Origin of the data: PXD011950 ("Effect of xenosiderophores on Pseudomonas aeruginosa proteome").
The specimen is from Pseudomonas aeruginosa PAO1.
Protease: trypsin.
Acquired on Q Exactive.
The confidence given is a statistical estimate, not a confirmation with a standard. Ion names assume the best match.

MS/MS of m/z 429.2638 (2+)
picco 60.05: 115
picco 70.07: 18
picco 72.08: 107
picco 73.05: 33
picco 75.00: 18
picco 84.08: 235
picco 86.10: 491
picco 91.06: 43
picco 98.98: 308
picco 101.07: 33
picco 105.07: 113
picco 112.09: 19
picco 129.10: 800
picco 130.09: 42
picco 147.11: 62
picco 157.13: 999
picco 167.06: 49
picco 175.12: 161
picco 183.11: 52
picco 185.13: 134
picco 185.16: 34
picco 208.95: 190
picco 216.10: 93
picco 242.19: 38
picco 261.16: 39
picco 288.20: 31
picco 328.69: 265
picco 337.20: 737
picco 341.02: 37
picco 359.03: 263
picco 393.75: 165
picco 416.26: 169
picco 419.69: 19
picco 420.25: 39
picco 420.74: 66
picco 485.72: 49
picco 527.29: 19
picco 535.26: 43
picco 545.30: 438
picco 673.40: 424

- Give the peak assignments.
  175.12 -> y1; 288.20 -> y2; 416.26 -> y3; 545.30 -> y4; 673.40 -> y5; 337.20 -> y5^2; 393.75 -> y6^2; 185.13 -> b2; 527.29 -> y4-H2O; 328.69 -> y5-NH3^2; 157.13 -> a2; 242.19 -> internal IK; 84.08 -> immonium K-NH3; 86.10 -> immonium L/I; 101.07 -> immonium Q; 112.09 -> immonium R-NH3

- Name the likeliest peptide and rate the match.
  AIKEQLR
Confidence: firm, 99%